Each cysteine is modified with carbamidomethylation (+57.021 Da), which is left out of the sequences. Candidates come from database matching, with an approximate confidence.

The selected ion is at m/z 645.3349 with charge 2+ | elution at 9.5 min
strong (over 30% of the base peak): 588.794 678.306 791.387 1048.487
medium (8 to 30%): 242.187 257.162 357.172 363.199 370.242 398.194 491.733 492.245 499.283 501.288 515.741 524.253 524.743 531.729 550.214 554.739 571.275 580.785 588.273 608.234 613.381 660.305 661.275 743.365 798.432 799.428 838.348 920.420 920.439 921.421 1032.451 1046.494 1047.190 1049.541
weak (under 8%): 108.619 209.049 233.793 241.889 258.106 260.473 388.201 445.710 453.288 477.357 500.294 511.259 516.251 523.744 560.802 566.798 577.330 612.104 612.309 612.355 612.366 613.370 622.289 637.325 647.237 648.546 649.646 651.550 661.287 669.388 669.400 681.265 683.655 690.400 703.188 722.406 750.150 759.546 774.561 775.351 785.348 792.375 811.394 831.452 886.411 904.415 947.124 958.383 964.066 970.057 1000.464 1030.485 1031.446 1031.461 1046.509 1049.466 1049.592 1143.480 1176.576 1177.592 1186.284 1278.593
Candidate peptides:
#1 IKQELGEESTR (prob. 99%)
PTMs: none
Molecular formula: C53H92N16O21
Calculated monoisotopic mass: 1288.6623 Da
Explained intensity: 48%
Bonds covered: 8 of 10
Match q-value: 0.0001
Observed mass: 1288.655 Da
Residues the ladder does not order: S9-R11
Labelled peaks: b2 = 242.187, internal QE = 258.106, y3 = 363.199, b3 = 370.242, y4 = 492.245, b4 = 499.283, y9-H2O 2+ = 515.741, y9 2+ = 524.743, y10 2+ = 588.794, b5 = 612.366, y6-H2O = 660.305, y6-NH3 = 661.275, b6 = 669.388, y6 = 678.306, y7 = 791.387, b7 = 798.432, y8 = 920.439, y9-H2O = 1030.485, y9-NH3 = 1031.461, y9 = 1048.487, y10 = 1176.576

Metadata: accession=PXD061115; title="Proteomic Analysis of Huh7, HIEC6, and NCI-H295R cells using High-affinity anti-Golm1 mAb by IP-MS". Sample species: Homo sapiens. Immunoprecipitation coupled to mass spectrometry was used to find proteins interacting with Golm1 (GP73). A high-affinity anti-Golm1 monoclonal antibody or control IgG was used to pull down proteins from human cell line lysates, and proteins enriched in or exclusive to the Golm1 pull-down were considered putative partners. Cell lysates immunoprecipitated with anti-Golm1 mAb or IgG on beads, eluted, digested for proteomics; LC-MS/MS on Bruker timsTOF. Sample details: strain: NCI-H295R; treatment: control IgG pull-down; extract: immunoprecipitation. Cleaved with trypsin. Instrument: Bruker Daltonics timsTOF series.